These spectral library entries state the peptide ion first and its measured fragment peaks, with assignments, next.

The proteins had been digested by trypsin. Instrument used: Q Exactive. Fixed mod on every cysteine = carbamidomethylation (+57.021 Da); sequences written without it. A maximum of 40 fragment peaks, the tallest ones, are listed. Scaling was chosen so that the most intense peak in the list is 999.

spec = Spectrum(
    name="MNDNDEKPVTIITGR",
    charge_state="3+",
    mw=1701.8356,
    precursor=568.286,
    peaks={129.103: 231, 136.076: 95, 160.043: 77, 169.134: 236, 175.120: (151, "y1"), 176.021: 134, 178.054: 147, 194.031: 90, 201.070: 83, 205.054: 139, 210.026: 999, 212.022: 78, 212.042: 124, 215.140: 76, 217.138: 270, 230.078: 83, 240.135: 69, 245.133: 107, 246.092: (77, "b2"), 269.958: 104, 271.955: 91, 281.961: 96, 301.930: 109, 303.928: 189, 321.953: 119, 333.189: (147, "y3"), 428.769: (74, "y8 2+"), 446.274: (292, "y4"), 559.249: 130, 559.354: (100, "y5"), 646.300: 125, 660.408: (245, "y6"), 671.879: (75, "y12 2+"), 729.391: (110, "y13 2+"), 745.374: 123, 786.411: (154, "y14 2+"), 856.529: (545, "y8"), 890.464: 86, 892.438: 388, 1023.483: 93}
)
P(correct): 99%

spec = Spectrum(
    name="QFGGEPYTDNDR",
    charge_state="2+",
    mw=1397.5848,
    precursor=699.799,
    peaks={160.044: 173, 175.120: (289, "y1"), 176.020: 177, 178.054: 706, 187.073: (119, "int GE"), 193.000: 191, 210.026: 926, 212.043: 108, 230.130: 183, 231.114: 205, 239.097: 124, 244.094: (176, "int GGE"), 248.140: (324, "a2"), 258.127: (92, "b2-H2O"), 259.108: (155, "b2-NH3"), 260.042: 300, 263.947: 82, 268.001: 115, 276.137: (90, "b2"), 278.055: 125, 301.013: 81, 310.020: 100, 316.131: (186, "b3-NH3"), 338.939: 105, 349.990: 100, 373.156: (92, "b4-NH3"), 404.191: (165, "y3"), 425.005: 92, 440.695: (159, "y7 2+"), 441.984: 108, 457.952: 147, 498.292: 103, 501.211: (171, "b5-H2O"), 519.220: (135, "b5"), 600.315: 102, 620.268: (164, "y5"), 690.797: (466, "precursor-H2O 2+"), 783.330: (139, "y6"), 880.384: (999, "b8"), 1123.468: (430, "y10")}
)
P(correct): 99%

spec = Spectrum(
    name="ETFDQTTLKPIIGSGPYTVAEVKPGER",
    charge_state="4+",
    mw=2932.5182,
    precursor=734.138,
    peaks={203.103: (210, "a2"), 210.026: 435, 211.144: (346, "int PI"), 213.088: (292, "b2-H2O"), 231.098: (252, "b2"), 249.161: 222, 263.104: (203, "int FD"), 458.238: (802, "y4"), 553.809: 358, 586.336: (267, "y5"), 619.962: 333, 673.363: (341, "y12 2+"), 685.404: (337, "y6"), 701.876: (369, "y13 2+"), 702.367: 228, 745.391: (235, "y14 2+"), 773.901: (912, "y15 2+"), 787.335: 185, 814.454: (464, "y7"), 830.446: (521, "y16 2+"), 852.803: (186, "y24 3+"), 885.490: (780, "y8"), 887.471: 199, 890.420: 181, 900.421: 208, 912.503: 186, 928.938: 185, 929.435: 612, 935.513: (999, "y18 2+"), 972.954: 259, 973.462: 347, 984.556: (348, "y9"), 995.496: 275, 1008.474: 548, 1043.995: 187, 1085.591: (294, "y10"), 1096.525: 313, 1152.531: 282, 1153.517: 419, 1266.605: 174}
)
P(correct): 99%

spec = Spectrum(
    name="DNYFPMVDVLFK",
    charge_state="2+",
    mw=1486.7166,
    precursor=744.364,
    peaks={104.054: (58, "imm M"), 110.072: 108, 115.087: 81, 120.081: (256, "imm F"), 129.103: (175, "y1-H2O"), 136.076: (396, "imm Y"), 147.113: (124, "y1"), 157.134: 74, 175.120: 100, 197.130: 64, 202.083: (57, "a2"), 204.135: 68, 210.026: 99, 212.068: (58, "b2-H2O"), 213.052: (57, "b2-NH3"), 214.156: 166, 230.078: (999, "b2"), 242.151: 65, 275.173: 97, 283.146: 65, 299.063: 82, 301.061: 66, 303.179: 74, 348.120: 85, 365.147: (97, "a3"), 393.142: (341, "b3"), 407.267: (69, "y3"), 443.197: (166, "int PMVD"), 474.765: (137, "y8 2+"), 506.335: (67, "y4"), 542.267: (121, "int PMVDV"), 655.354: (134, "int PMVDVL"), 734.895: 83, 735.396: 87, 774.440: 82, 902.498: 103, 948.525: (637, "y8"), 973.518: 59, 1095.594: (159, "y9"), 1245.661: 76}
)
P(correct): 99%